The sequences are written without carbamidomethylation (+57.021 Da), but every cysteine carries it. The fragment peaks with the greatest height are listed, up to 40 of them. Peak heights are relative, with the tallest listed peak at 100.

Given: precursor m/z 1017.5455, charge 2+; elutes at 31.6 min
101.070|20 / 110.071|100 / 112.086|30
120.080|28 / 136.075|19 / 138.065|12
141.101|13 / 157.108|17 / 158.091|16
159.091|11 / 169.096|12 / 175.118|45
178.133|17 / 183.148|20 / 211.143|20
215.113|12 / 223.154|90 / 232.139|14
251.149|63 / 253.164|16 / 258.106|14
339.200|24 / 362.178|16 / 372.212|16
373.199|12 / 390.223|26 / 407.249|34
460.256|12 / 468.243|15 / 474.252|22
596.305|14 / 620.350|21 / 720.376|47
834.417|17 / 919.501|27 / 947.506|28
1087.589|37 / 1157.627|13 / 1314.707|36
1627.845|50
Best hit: HLRPTDNLPLQEQLFGR
Match probability: 99%
PTMs: none
Elemental formula: C90H144N28O26
Precursor mass error: -2.1 ppm
Explained intensity: 85%
Order not shown by the fragments: H1-L2, P4-D6, P9-L10, Q11-E12, Q13-F15
Assignments: immonium Q 101.07, immonium H 110.07, immonium R-NH3 112.09, immonium F 120.08, y1-H2O 157.11, y1-NH3 158.09, y1 175.12, int. LP-CO 183.15, int. LP 211.14, y2-NH3 215.11, a2 223.15, y2 232.14, b2 251.15, int. QE 258.11, int. PLQ 339.20, y3-NH3 362.18, b3-NH3 390.22, b3 407.25, int. PLQE 468.24, b8++ 474.25, y5 620.35, b6 720.38, b7 834.42, a8 919.50, b8 947.51, y9 1087.59, b10 1157.63, y11 1314.71, y14 1627.85

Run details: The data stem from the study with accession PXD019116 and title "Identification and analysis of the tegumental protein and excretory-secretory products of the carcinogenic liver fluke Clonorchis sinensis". Organisms in this study: Rattus norvegicus and Clonorchis sinensis. The sample: time: adult stage. enzyme=trypsin. Which instrument? LTQ Orbitrap Elite.